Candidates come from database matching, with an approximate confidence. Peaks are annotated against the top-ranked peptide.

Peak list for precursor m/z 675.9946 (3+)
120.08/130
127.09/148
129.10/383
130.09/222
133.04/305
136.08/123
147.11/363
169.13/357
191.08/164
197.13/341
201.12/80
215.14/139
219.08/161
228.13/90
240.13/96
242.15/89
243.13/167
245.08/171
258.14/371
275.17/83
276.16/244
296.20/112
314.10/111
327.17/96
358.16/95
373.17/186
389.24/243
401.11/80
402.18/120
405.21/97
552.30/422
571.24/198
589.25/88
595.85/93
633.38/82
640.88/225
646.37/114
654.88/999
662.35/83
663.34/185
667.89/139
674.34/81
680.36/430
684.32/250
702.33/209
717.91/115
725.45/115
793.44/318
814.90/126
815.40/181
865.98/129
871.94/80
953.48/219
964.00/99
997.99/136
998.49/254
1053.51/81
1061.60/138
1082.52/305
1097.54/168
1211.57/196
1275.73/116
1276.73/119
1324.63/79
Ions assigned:
y_1-H2O	129.10
y_1-NH3	130.09
immonium C(cam)	133.04
immonium Y	136.08
y_1	147.11
int(SI)	201.12
int(LE-CO)	215.14
b_3-H2O	240.13
int(LQ)	242.15
int(LE)	243.13
int(DE)	245.08
b_3	258.14
y_2	276.16
int(LDE)	358.16
b_4	373.17
y_3	389.24
int(C(+57.02)LQ)	402.18
int(LQY)	405.21
y_4	552.30
b_6-H2O	571.24
b_6	589.25
y_5-H2O	662.35
y_5-NH3	663.34
a_7	674.34
y_5	680.36
b_7-H2O	684.32
b_7	702.33
y_6	793.44
b_8	815.40
y_7	953.48
y_8	1082.52
y_9	1211.57
y_10	1324.63
Peptide: SGLDESILEEC(+57.02)LQYLEK (99%)
PTMs: carbamidomethylation on C11
Measured neutral mass: 2024.962 Da
Residues whose order the peaks leave open: S1-L3, E5-S6

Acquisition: Digestion was done with trypsin. These are HCD spectra acquired on Orbitrap Exploris 480.